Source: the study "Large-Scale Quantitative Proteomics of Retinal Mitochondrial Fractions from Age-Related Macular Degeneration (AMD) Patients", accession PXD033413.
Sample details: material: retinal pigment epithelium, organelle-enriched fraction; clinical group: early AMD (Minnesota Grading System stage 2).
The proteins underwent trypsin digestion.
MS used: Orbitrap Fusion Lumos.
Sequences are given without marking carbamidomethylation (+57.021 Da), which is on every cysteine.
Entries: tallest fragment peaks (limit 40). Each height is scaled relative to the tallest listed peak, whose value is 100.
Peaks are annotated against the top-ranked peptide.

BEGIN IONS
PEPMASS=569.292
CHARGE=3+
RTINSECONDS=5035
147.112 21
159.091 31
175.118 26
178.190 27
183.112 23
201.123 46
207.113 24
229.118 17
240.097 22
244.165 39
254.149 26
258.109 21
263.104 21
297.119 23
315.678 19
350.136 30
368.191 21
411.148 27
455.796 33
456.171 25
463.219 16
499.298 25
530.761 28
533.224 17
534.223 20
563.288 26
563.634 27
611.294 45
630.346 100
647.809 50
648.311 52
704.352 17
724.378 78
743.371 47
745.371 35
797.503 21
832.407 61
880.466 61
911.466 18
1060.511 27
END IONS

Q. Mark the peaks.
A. 147.112 y1, 630.346 y5, 315.678 y5++, 745.371 y6, 832.407 y7, 1060.511 y9, 530.761 y9++, 647.809 y11++, 704.352 y12++, 743.371 b7-H2O, 563.288 parent-H2O+++, 350.136 internal SFD, 463.219 internal LSFD, 648.311 y11++ isotope

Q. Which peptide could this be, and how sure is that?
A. QGILSFDLSDPEKEK
Conf.: confident
Alternative assignments: none

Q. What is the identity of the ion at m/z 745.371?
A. m/z 745.371 = y6; the last 6 residues (DPEKEK), charge 1+.

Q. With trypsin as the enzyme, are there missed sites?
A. 1 found, after K13.

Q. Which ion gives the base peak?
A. It is y5 at m/z 630.346: the last 5 residues (PEKEK), charge 1+.

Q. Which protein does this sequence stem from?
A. Trafficking protein particle complex subunit 11 (TRAPPC11, Q7Z392), residues 399 to 413.